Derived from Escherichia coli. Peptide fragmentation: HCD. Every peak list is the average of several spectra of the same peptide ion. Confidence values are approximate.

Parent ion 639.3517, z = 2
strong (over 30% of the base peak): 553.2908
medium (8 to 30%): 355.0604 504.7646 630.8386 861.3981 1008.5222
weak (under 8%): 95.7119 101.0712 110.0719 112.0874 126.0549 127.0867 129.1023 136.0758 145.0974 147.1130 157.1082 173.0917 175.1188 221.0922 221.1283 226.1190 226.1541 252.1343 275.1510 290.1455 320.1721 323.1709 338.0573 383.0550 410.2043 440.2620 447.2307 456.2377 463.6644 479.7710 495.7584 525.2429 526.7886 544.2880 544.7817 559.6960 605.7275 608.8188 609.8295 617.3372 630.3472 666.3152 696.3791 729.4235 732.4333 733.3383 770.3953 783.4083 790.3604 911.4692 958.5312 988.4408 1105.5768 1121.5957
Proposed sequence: RYPEGTKLTGR (highly likely, 90%)
Mods: none
Bond coverage: 4 of 10
Protein match: Small ribosomal subunit protein bS1 (rpsA, P0AG67)
Protein positions: 273-283
Species: Escherichia coli
Order not fixed by the main ion series: P3-E4, G5-G10
Fragment assignments: 630.8386 (p-17^2), 175.1188 (y1), 136.0758 (imm Y), 630.3472 (p-18^2), 1121.5957 (y10), 958.5312 (y9), 157.1082 (y1-18), 112.0874 (imm R-17), 479.7710 (y9^2), 732.4333 (y7), 320.1721 (b2)